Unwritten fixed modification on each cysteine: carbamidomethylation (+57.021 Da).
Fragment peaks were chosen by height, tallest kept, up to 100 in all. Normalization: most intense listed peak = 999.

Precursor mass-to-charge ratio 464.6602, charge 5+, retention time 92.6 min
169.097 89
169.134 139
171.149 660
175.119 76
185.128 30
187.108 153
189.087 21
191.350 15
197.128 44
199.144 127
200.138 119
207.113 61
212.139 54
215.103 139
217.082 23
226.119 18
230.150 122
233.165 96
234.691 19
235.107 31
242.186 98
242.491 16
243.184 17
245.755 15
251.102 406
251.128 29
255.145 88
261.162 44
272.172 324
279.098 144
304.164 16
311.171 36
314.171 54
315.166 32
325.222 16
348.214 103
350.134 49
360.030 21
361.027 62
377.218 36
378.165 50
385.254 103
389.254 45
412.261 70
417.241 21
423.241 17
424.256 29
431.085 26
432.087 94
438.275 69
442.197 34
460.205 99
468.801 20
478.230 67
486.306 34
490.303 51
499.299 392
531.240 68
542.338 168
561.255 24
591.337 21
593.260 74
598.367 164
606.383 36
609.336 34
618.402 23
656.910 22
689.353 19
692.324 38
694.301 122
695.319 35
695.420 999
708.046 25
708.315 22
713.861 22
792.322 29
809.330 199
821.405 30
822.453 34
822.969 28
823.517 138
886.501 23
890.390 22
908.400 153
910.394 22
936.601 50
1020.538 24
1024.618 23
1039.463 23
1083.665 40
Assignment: VVDYAKDTDTKFLKPVNIPR
Confidence: secure, 99%
Modifications: none; Intensity explained: 79%; Bonds covered: 15 of 19; Taxon: Leishmania tarentolae; Observed mass: 2318.265 Da
Annotated peaks:
ion	m/z
int. PV-CO	169.134
a2	171.149
y1	175.119
int. VD-CO	187.108
int. DT-CO	189.087
int. PV	197.128
b2	199.144
int. AK	200.138
int. YA-CO	207.113
int. TK-H2O	212.139
int. VD	215.103
int. DT	217.082
int. TK	230.150
int. FL-CO	233.165
int. YA	235.107
int. LK	242.186
int. DY-CO	251.102
y2-NH3	255.145
int. FL	261.162
y2	272.172
int. DY	279.098
int. PVN	311.171
b3	314.171
int. AKD	315.166
int. KPV	325.222
y6++	348.214
int. DYA	350.134
int. TKF	377.218
int. VDY	378.165
y3	385.254
int. KFL	389.254
y7++	412.261
int. PVNI	424.256
y11+++	438.275
int. KDTD	460.205
y8++	468.801
int. DYAK	478.230
int. FLKP	486.306
int. TKFL	490.303
y4	499.299
y9++	542.338
y15+++	591.337
y5	598.367
y10++	606.383
y11++	656.910
y6	695.420
y14++	822.453
y7	823.517
y15++	886.501
y8	936.601
y9	1083.665

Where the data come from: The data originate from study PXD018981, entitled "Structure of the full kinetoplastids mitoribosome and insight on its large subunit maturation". The study's record names Leishmania tarentolae and Trypanosoma cruzi cruzi. The peptides result from digestion with trypsin. The data come from Q Exactive.